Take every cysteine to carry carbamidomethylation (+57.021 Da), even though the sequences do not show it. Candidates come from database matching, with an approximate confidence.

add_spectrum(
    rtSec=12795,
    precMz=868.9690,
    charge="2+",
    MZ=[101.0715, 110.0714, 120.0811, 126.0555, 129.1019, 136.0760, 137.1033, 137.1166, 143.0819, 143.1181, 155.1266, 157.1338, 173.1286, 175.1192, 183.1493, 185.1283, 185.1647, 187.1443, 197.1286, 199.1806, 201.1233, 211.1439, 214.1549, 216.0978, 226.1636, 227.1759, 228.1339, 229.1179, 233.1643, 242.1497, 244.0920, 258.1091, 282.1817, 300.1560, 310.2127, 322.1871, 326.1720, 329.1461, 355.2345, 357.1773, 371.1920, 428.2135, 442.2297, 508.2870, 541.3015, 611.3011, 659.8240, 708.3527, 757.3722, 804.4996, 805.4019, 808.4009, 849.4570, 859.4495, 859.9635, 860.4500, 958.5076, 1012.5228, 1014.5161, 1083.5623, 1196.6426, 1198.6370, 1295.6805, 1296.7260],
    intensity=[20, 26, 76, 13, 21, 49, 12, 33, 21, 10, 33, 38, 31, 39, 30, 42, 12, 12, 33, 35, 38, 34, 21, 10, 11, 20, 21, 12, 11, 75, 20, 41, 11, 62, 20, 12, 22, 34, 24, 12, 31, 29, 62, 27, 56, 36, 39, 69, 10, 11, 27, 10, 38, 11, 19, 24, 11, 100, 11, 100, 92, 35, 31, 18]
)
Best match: ALDAAVLAYNNLSVFR
Match confidence: firm
Error: -1.3 ppm; Cleavages seen: 11 of 15; Protein's organism: Homo sapiens
Explained peaks: 175.1192 y1; 322.1871 y2; 508.2870 y4; 849.4570 y7; 1012.5228 y8; 1083.5623 y9; 1196.6426 y10; 185.1283 b2; 300.1560 b3; 371.1920 b4; 442.2297 b5; 541.3015 b6; 157.1338 a2; 859.9635 precursor-H2O^2; 860.4500 precursor-NH3^2; 143.0819 int(AA); 173.1286 int(LS-CO); 201.1233 int(LS); 228.1339 int(NL); 229.1179 int(LD); 242.1497 int(AAV); 258.1091 int(DAA); 355.2345 int(AAVL); 357.1773 int(DAAV); 120.0811 Imm-F; 136.0760 Imm-Y

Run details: This sample is of Homo sapiens origin. Conditions of this sample: material: formalin-fixed paraffin-embedded tumor tissue; clinical group: diffuse large B-cell lymphoma; mixed: patient tumor and super-SILAC cell line standard; extract: tryptic peptides, strong anion exchange fractionation. The method of fragmentation was HCD.